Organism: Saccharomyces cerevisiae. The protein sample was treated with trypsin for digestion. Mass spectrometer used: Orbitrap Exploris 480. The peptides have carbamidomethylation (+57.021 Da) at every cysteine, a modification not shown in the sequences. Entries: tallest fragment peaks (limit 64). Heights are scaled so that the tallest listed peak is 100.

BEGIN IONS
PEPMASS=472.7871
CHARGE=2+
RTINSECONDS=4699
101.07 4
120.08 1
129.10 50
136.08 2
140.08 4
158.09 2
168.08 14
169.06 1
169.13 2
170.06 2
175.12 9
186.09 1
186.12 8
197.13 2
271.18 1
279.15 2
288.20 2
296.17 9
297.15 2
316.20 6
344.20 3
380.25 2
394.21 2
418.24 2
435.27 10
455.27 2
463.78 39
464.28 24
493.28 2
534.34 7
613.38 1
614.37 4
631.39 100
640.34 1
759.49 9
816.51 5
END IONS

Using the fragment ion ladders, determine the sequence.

With a charge of 2+, the precursor at m/z 472.7871 amounts to 943.560 Da as a neutral molecule.

y ladder, starting at 19.018 for water plus a proton, read from the C-terminus:
y1 175.12: +156.10 = R
y2 288.20: +113.08 = L/I
y3 435.27: +147.07 = F
y4 534.34: +99.07 = V
y5 631.39: +97.05 = P
y6 759.49: +128.10 = K
y7 816.51: +57.02 = G
The whole peptide (MH+) lies 128.06 above the last y ion, matching Q

For the matched peptide, QGKPVFIR, the calculated mass is 943.560 Da. The ladders do not distinguish L from I.

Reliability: 99%
Interpreted peaks: a1 101.07 | Imm-F 120.08 | a2 158.09 | b2-H2O 168.08 | b2-NH3 169.06 | PV-CO internal 169.13 | y1 175.12 | b2 186.09 | GK internal 186.12 | PV internal 197.13 | y2-NH3 271.18 | y2 288.20 | b3-H2O 296.17 | b3-NH3 297.15 | y5++ 316.20 | PVF internal 344.20 | y6++ 380.25 | b4-NH3 394.21 | y3-NH3 418.24 | y3 435.27 | precursor-H2O++ 463.78 | precursor-NH3++ 464.28 | b5-NH3 493.28 | y4 534.34 | y5-NH3 614.37 | y5 631.39 | b6-NH3 640.34 | y6 759.49 | y7 816.51